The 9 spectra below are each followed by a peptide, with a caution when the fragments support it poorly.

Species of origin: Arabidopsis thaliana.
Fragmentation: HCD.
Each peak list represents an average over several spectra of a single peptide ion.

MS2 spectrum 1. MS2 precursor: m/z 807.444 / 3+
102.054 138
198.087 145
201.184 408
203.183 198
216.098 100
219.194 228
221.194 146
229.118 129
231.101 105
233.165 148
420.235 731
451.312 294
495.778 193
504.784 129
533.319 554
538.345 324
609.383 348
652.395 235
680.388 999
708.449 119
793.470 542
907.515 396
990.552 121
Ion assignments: y1 +K[+304.2054] 451.312; y2 +S 538.345; y3 +A 609.383; y4 +V 708.449; b1 +[+304.2054]-D 420.235; b2 +L 533.319; b3 +F 680.388; b4 +L 793.470; b5 +N 907.515; b6-H2O 990.552; a3 652.395; internal-NT-H2O 198.087; internal-NT 216.098; internal-ID 229.118; E immonium 102.054
Interpretation: [+304.2054]-DLFLNTEEFIDAVASK[+304.2054], near certain, 99%
Bond coverage: 9 of 15; Protein match: Isocitrate dehydrogenase [NADP], chloroplastic/mitochondrial (At5g14590, Q8LPJ5); Order not fixed by the main ion series: T6-A12

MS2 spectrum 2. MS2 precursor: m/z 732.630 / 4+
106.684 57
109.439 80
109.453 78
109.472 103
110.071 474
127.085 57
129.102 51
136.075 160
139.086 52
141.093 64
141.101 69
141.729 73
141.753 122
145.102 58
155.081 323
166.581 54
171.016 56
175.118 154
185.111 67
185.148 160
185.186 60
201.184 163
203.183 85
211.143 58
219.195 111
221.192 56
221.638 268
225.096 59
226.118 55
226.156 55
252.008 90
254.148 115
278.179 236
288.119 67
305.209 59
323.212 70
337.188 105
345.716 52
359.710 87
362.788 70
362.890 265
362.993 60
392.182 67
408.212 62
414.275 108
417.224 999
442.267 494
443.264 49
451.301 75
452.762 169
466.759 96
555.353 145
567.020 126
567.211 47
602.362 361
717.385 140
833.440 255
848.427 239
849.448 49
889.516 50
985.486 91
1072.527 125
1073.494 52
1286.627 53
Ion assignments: y1 +R 175.118; y6 602.362; y7 +D 717.385; y8 +M 848.427; y9 +H 985.486; y10 +S 1072.527; y12 +DV 1286.627; b1 +[+304.2054]-H 442.267; b1²⁺ 221.638; b2 +L 555.353; b2²⁺ 278.179; b3²⁺ +Y 359.710; b4 +D 833.440; b4²⁺ 417.224; b5²⁺ +V 466.759; b4-H2O²⁺ 408.212; a1 414.275; internal-PG-CO 127.085; internal-PG 155.081; internal-SH 225.096; internal-APG 226.118; internal-PGV 254.148; internal-TAD 288.119; internal-LYD 392.182; H immonium 110.071; Y immonium 136.075; whole tag 305.209; b1 iso1 443.264
Interpretation: [+304.2054]-HLYDVVNAPGVTADVSHMDTGAVVR, near certain, 99%
Bond coverage: 12 of 24; Protein match: Malate dehydrogenase 2, peroxisomal (PMDH2, Q9ZP05); Order not fixed by the main ion series: V6-A13, D14-V15, T20-V24

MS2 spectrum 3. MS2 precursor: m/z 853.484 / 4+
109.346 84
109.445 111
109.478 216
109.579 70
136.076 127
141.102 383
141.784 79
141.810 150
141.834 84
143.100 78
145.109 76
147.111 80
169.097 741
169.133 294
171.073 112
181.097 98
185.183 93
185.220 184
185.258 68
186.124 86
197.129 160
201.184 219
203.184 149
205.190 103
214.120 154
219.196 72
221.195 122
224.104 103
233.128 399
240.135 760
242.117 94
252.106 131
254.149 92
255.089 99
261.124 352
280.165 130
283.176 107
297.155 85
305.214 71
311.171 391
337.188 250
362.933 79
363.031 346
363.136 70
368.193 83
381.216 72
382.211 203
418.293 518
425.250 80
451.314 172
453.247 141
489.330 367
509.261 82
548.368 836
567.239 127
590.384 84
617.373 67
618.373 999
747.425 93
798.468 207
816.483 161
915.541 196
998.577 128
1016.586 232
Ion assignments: y1 +K[+304.2054] 451.314; y2 +P 548.368; b1 +[+304.2054]-L 418.293; b2 +A 489.330; b3 +E 618.373; b6 +PTV 915.541; b7 +T 1016.586; b5-H2O 798.468; b7-H2O 998.577; a3 590.384; internal-AAA 214.120; internal-APA 240.135; internal-PVG 254.149; internal-AGAP 297.155; internal-APAA 311.171; internal-PAAP 337.188; internal-PAAAA 382.211; internal-PAAAAA 453.247; Y immonium 136.076; whole tag 305.214
Interpretation: [+304.2054]-LAEPTVTPVGTTAPAAAAAAAGAPAAPYVPK[+304.2054], very likely, 90%
Bond coverage: 7 of 30; Protein match: Eukaryotic translation initiation factor 3 subunit A (TIF3A1, Q9LD55); Order not fixed by the main ion series: P4-V6, P8-V29

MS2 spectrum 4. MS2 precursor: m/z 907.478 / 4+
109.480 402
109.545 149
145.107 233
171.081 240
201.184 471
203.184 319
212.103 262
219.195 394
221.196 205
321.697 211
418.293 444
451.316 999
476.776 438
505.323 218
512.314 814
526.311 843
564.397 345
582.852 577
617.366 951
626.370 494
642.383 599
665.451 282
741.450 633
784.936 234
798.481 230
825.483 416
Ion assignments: y1 +K[+304.2054] 451.316; y2 +I 564.397; y3 +T 665.451; y4 +C[+57.0215] 825.483; b1 +[+304.2054]-L 418.293; b2 +S 505.323; b3 +H 642.383; b3²⁺ 321.697; b4 +V 741.450; b5 +G 798.481; b7²⁺ +PG 476.776; b8²⁺ +V 526.311; b9²⁺ +L 582.852; b10²⁺ +S 626.370; b10-H2O²⁺ 617.366; internal-PN 212.103
Interpretation: [+304.2054]-LSHVGPGVLSMANAGPNTN[+0.9840]GSQFFIC[+57.0215]TIK[+304.2054], toss-up, 40% or [+304.2054]-LSHVGPGVLSMAN[+0.9840]AGPNTNGSQFFIC[+57.0215]TIK[+304.2054], long shot, 30% or [+304.2054]-LSHVGPGVLSMANAGPN[+0.9840]TNGSQFFIC[+57.0215]TIK[+304.2054], long shot, 10% or [+304.2054]-LSHVGPGVLSMANAGPNTNGSQ[+0.9840]FFIC[+57.0215]TIK[+304.2054], long shot, 5%
Protein match: Photosynthetic NDH subunit of lumenal location 5, chloroplastic (PNSL5, Q9ASS6)

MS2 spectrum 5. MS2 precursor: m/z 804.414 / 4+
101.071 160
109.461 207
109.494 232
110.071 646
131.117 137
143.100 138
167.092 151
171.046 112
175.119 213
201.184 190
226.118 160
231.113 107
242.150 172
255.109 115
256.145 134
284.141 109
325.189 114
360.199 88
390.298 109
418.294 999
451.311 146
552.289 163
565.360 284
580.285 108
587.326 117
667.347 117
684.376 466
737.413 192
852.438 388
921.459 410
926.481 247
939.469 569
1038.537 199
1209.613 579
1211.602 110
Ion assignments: y1 +R 175.119; y3 +AN 360.199; y6 +GAV 587.326; y7 +P 684.376; y10 +GNA 926.481; y12 +PW 1209.613; b1 +[+304.2054]-I 418.294; b2 +F 565.360; b4 +GD 737.413; b5 +D 852.438; b6 +S 939.469; b7 +V 1038.537; y7-NH3 667.347; b6-H2O 921.459; a1 390.298; internal-APG 226.118; internal-LQ 242.150; internal-PW-CO 256.145; internal-PW 284.141; internal-PGAV 325.189; Q immonium 101.071; H immonium 110.071
Interpretation: [+304.2054]-IFGDDSVLQFGGGTLGHPWGNAPGAVANR, very likely, 90%
Bond coverage: 12 of 28; Protein match: Ribulose bisphosphate carboxylase large chain (rbcL, O03042); Order not fixed by the main ion series: G3-D4, L8-H17, P18-W19, G20-A22, G24-V26, A27-N28

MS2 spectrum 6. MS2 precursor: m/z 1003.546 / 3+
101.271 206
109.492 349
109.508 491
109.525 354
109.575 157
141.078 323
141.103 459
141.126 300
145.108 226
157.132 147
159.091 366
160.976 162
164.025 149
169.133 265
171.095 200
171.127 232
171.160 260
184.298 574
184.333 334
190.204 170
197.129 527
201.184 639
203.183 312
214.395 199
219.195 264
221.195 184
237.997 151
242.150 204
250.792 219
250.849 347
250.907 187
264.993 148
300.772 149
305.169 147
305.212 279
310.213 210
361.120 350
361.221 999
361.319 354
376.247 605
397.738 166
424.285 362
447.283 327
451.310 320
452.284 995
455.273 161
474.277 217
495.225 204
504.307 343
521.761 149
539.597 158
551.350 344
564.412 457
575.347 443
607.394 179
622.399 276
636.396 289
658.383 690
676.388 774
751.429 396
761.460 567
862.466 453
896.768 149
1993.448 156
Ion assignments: y1 +K[+304.2054] 451.310; y3 +GQ 636.396; b1 +[+304.2054]-A 376.247; b2 +A 447.283; b3 +G 504.307; b4 +A 575.347; b5 +T 676.388; b6 +W 862.466; b5-H2O 658.383; internal-PVL 310.213; W immonium 159.091; whole tag 305.212
Interpretation: [+304.2054]-AAGATWIQLDEPVLVM[+15.9949]DLEGQK[+304.2054], very likely, 90%
Bond coverage: 8 of 21; Protein match: 5-methyltetrahydropteroyltriglutamate--homocysteine methyltransferase 1 (MS1, O50008); Order not fixed by the main ion series: I7-E19, G20-Q21

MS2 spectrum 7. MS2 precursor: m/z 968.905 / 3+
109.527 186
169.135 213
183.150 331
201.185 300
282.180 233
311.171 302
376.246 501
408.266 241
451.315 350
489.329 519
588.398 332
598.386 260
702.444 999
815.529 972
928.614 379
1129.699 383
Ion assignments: y1 +K[+304.2054] 451.315; y2 +F 598.386; b1 +[+304.2054]-A 376.246; b2 +I 489.329; b3 +V 588.398; b4 +N 702.444; b5 +L 815.529; b6 +I 928.614; b8 +SN 1129.699; internal-PIA 282.180; internal-NPV 311.171
Interpretation: [+304.2054]-AIVNLISNPVNSTVPIAAEVFK[+304.2054], toss-up, 60% or [+304.2054]-AIVNIISNPVNSTVPIAAEVFK[+304.2054], long shot, 30%

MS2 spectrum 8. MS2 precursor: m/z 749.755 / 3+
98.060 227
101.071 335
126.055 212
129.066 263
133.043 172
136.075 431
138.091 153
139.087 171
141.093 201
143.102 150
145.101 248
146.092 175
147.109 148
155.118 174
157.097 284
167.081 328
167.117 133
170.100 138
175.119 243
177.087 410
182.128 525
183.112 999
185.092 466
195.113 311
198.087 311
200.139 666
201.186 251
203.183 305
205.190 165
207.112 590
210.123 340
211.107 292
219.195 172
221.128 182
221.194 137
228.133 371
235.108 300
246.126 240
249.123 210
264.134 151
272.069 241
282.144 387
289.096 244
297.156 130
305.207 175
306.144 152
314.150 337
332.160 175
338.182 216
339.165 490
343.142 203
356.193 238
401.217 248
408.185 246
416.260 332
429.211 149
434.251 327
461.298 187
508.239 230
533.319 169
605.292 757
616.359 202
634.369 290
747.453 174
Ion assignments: y1 +R 175.119; y4 +GIA 416.260; b1 +[+304.2054]-E 434.251; b2 +V 533.319; b3 +T 634.369; b4 +I 747.453; b3-H2O 616.359; Q immonium 101.071; whole tag 305.207
Interpretation: [+304.2054]-EVTIVN[+0.9840]TGTVLQVGDGIAR, toss-up, 60% or [+304.2054]-EVTIVNTGTVLQ[+0.9840]VGDGIAR, long shot, 30%
Protein match: ATP synthase subunit alpha, chloroplastic (atpA, P56757)

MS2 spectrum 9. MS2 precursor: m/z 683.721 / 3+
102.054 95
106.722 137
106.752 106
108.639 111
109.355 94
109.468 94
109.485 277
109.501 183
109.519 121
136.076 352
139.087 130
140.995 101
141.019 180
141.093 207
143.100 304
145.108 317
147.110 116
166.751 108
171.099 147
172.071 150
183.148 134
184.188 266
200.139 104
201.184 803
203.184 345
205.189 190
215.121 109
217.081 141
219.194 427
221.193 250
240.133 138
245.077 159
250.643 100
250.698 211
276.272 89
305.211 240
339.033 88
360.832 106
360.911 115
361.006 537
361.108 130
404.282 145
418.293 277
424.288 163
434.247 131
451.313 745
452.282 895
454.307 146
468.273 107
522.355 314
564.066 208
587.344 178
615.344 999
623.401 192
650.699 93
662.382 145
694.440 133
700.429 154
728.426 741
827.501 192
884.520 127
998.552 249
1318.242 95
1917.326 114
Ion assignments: y1 +K[+304.2054] 451.313; y2 +A 522.355; y3 +T 623.401; y4 +A 694.440; b1 +[+304.2054]-F 452.282; b2 +Y 615.344; b3 +L 728.426; b4 +V 827.501; b5 +G 884.520; b6 +N 998.552; a1 424.288; a2 587.344; a3 700.429; E immonium 102.054; Y immonium 136.076; whole tag 305.211
Interpretation: [+304.2054]-FYLVGNIDEATAK[+304.2054], near certain, 99%
Bond coverage: 10 of 12; Protein match: ATP synthase subunit beta, chloroplastic (atpB, P19366); Order not fixed by the main ion series: I7-E9